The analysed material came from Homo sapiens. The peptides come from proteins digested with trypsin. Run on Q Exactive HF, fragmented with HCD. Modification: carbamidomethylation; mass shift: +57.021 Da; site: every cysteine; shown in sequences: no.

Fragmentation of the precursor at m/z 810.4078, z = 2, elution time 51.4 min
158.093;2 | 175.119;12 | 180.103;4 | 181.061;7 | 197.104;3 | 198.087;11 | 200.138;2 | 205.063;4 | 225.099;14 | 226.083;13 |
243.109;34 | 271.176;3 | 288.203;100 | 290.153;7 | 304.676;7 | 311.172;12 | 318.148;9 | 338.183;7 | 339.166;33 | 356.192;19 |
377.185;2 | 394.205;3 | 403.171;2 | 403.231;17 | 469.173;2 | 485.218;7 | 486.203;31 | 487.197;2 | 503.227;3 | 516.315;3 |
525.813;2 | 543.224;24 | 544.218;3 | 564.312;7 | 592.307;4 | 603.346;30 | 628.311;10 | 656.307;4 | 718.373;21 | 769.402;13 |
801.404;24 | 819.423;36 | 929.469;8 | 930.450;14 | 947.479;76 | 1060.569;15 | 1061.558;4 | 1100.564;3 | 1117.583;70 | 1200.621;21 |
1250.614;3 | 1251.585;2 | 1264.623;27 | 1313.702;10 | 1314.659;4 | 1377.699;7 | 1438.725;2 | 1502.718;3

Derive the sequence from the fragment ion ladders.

The precursor is at m/z 810.4078, its charge is 2+, and its neutral mass is 1618.801 Da.

Beginning at water plus a proton (19.018), read the y ions from the C-terminus:
y1 175.119: +156.101 = R
y2 288.203: +113.084 = L/I
y3 403.231: +115.028 = D
y4 516.315: +113.084 = L/I
y5 603.346: +87.031 = S
y6 718.373: +115.027 = D
y7 819.423: +101.050 = T
y8 947.479: +128.056 = Q
y9 1060.569: +113.090 = L/I
y10 1117.583: +57.014 = G
y11 1264.623: +147.040 = M(+15.99)
y12 1377.699: +113.076 = L/I
Remaining mass between the last y ion and MH+: 242.11 = tentatively E + L/I, or N + Q, order unknown

b series from the N-terminal end, starting value H+ (1.007):
b2 243.109: +242.102 = tentatively N + Q, order unknown
b3 356.192: +113.083 = L/I
b4 503.227: +147.035 = M(+15.99)

From these steps alone: [gap 242.102]LM[Oxidation]GLQTDSLDLR. Mass does not tell L from I, so L stands for either.

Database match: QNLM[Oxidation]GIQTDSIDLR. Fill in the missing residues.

The gap of 242.102 is QN, calculated 242.102.
The peptide's calculated mass is 1618.798 Da.

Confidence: 0.99
What each peak is:
ion	m/z
y2	288.203
y8	947.479
y10	1117.583
y7	819.423
b2	243.109
b3-NH3	339.166
b4-NH3	486.203
y5	603.346
y11	1264.623
b5-NH3	543.224
y6	718.373
y11-CH4SO	1200.621
b3	356.192
y3	403.231
y9	1060.569
y8-NH3	930.450
b2-H2O	225.099
b2-NH3	226.083
y1	175.119
y12-CH4SO	1313.702
int(LM[Oxidation]G)	318.148
y8-H2O	929.469
b3-H2O	338.183
b4-H2O	485.218
y12	1377.699
b6-NH3	656.307
int(M[Oxidation]G)	205.063
y2-NH3	271.176
y10-NH3	1100.564
y4	516.315
b4	503.227
y1-NH3	158.093